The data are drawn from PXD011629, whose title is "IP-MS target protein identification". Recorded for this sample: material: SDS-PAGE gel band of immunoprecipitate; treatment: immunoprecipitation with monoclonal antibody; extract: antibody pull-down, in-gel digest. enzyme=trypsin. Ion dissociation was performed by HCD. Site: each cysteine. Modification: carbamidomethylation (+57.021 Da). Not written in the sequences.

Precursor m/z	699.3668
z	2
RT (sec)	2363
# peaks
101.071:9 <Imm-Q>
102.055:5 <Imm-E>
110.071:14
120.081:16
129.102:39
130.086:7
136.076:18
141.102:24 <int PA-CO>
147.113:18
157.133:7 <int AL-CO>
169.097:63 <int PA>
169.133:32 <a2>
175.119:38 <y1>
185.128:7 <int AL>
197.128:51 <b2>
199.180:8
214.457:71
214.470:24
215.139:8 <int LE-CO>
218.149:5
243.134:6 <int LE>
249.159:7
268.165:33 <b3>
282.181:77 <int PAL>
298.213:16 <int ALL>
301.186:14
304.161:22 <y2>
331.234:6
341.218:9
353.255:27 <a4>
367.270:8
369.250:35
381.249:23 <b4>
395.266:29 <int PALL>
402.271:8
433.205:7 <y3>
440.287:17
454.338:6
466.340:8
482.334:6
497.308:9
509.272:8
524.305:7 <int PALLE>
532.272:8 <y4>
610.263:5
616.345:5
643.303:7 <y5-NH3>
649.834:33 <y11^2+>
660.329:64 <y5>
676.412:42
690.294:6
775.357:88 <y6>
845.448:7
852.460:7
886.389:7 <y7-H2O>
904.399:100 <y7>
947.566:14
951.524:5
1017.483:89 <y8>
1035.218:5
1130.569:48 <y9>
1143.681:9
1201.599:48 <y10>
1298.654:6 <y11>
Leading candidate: VPALLEN[+0.9840]QVEER
Reliability: firm
Mods: deamidation on N7
Elemental formula: C60H100N16O22
Matched intensity: 68%
Cleavages seen: 11 of 11
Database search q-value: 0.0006
From protein: Serine/threonine-protein kinase RIO1 (RIOK1, Q9BRS2)
Precursor neutral mass: 1396.719 Da
Order not fixed by the main ion series: none